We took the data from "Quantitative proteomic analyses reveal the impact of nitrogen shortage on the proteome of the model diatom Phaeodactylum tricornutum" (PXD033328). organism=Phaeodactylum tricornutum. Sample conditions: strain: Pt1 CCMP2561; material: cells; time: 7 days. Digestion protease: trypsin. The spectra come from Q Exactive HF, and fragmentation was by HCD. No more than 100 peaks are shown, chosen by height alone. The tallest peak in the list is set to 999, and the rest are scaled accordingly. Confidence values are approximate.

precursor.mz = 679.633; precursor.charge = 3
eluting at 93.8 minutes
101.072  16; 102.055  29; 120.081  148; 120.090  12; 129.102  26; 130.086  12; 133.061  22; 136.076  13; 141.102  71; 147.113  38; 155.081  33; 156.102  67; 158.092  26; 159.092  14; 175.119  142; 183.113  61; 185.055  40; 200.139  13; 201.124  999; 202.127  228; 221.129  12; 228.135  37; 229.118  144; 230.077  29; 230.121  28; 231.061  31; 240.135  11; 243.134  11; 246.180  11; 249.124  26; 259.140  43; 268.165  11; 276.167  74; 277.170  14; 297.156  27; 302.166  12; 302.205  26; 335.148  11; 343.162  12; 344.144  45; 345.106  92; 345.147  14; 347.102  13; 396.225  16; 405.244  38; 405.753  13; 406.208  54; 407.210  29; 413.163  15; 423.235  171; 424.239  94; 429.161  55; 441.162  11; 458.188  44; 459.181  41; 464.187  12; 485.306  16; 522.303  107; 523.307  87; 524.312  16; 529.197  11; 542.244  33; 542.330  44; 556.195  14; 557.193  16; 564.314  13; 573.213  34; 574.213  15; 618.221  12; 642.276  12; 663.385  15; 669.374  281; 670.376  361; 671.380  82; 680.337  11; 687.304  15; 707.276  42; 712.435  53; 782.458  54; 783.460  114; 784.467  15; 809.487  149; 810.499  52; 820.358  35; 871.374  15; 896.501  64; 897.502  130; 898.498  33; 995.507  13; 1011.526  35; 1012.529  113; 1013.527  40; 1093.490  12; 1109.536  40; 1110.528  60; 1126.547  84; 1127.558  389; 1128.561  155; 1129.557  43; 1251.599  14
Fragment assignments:
imm. Q: 101.07
imm. E: 102.06
y1-NH3: 158.09
y1: 175.12
y2: 335.15
b3: 347.10
y3: 464.19
b6: 618.22
y5: 707.28
y6: 820.36
y8: 1093.49
First choice: DAC[Carbamidomethyl]AEAVVQC[Carbamidomethyl]LINEEC[Carbamidomethyl]R
Confidence: good, 90%
Modified residues: carbamidomethylation on C3, carbamidomethylation on C10 and carbamidomethylation on C16; Bond coverage: 8 of 16; Protein's organism: Phaeodactylum tricornutum
Apparently also in the isolation window: NSQPTDDLLEIPGIGPAAVK, charge 3, m/z 679.03; its peaks: y1 147.11, y2 246.18, y5 485.31, y6 542.33, y8 712.44, y9 809.49, b8 871.37